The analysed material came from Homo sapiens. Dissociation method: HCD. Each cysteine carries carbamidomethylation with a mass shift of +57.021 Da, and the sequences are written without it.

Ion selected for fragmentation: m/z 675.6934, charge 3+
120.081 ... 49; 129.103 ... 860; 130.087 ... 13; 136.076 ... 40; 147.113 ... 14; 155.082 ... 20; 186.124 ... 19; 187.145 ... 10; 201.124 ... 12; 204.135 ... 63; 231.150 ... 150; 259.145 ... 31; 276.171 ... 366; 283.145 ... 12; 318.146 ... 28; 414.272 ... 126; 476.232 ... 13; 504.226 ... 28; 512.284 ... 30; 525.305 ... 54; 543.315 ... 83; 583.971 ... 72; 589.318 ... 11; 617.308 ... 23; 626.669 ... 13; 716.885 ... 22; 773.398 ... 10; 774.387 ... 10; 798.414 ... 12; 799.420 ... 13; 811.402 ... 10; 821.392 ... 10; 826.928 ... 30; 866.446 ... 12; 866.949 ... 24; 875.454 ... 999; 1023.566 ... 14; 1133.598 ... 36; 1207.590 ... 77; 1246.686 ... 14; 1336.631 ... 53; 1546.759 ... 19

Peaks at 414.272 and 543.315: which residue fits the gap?
Observed difference: 129.043. Matching residue: glutamate (E). Residue mass: 129.043.

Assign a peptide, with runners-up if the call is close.
FKPGYWIGVRYDEPLGK, 0.99

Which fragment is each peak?
147.113 y1, 204.135 y2, 414.272 y4, 543.315 y5, 1133.598 y10, 1246.686 y11, 716.885 y12^2, 798.414 y13^2, 826.928 y14^2, 875.454 y15^2, 583.971 y15^3, 626.669 y16^3, 276.171 b2, 129.103 y1-H2O, 130.087 y1-NH3, 186.124 y2-H2O, 525.305 y5-H2O, 866.446 y15-H2O^2, 259.145 b2-NH3, 155.082 int PG, 318.146 int PGY, 504.226 int PGYW, 617.308 int PGYWI, 120.081 imm F, 136.076 imm Y, 866.949 y15-H2O^2 13C